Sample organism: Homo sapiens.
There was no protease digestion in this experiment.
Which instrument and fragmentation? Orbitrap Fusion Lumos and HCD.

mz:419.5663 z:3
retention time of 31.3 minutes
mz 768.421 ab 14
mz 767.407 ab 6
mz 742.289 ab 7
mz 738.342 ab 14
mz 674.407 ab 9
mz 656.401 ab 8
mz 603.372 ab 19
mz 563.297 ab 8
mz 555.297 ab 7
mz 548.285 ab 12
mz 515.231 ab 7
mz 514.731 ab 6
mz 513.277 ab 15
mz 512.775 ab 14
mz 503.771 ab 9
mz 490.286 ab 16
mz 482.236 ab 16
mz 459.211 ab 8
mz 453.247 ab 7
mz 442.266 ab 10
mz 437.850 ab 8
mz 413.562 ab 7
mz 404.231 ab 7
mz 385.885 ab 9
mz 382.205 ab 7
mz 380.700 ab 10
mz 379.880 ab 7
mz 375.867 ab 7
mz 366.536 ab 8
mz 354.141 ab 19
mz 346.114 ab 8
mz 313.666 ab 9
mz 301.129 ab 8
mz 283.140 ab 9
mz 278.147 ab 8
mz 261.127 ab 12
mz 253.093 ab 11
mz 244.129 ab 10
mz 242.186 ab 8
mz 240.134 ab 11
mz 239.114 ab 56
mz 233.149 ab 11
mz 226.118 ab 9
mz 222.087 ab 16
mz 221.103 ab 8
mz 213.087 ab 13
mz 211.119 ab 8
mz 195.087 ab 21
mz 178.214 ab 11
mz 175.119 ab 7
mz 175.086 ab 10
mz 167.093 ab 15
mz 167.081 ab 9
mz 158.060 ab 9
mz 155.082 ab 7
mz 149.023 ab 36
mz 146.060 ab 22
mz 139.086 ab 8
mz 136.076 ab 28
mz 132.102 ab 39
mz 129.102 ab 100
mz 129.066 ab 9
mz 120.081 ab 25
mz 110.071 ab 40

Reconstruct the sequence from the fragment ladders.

Converting the precursor at m/z 419.5663 (3+) to neutral mass gives 1255.677 Da.

The y-ion series, read from the C-terminus, with a start of 19.018 (water plus a proton):
y1 132.102: +113.084 = L/I
y2 233.149: +101.047 = T
y4 490.286: +257.137 = a gap that could be E + K, or R + T
y5 603.372: +113.086 = L/I
y6 674.407: +71.035 = A
Step from the final y ion to the whole peptide (MH+): 582.28 = an unassigned stretch

b series, reading in from the N-terminus, initial value a proton (1.007):
b2 239.114: +238.107 = a gap that could be H + T
b3 354.141: +115.027 = D
b4 482.236: +128.095 = K
b? 767.407: +285.171 = an unassigned stretch

From b 482.236, y 674.407 and the neutral mass: 101.05 = T

That gives <gap 238.107>DKTAL<gap 257.137>TL; these steps do not settle the rest. L is written for L/I.

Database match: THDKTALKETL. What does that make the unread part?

238.107 Da is TH, whose residues add up to 238.107.
257.137 Da is KE, whose residues add up to 257.138.
Total: 1255.677 Da calculated, 1255.677 Da from the precursor.

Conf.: secure
Interpreted peaks:
Imm-H	110.07
y1	132.10
a2	211.12
b2-H2O	221.10
y2	233.15
b2	239.11
b5-H2O^2	283.14
b3	354.14
y10^3	385.89
prec-H2O^3	413.56
int(ALKE)	442.27
b4	482.24
y4	490.29
b9-H2O^2	503.77
b9^2	512.78
b9^2+i	513.28
b10^2	563.30
y5	603.37
y6-H2O	656.40
y6	674.41
b7	767.41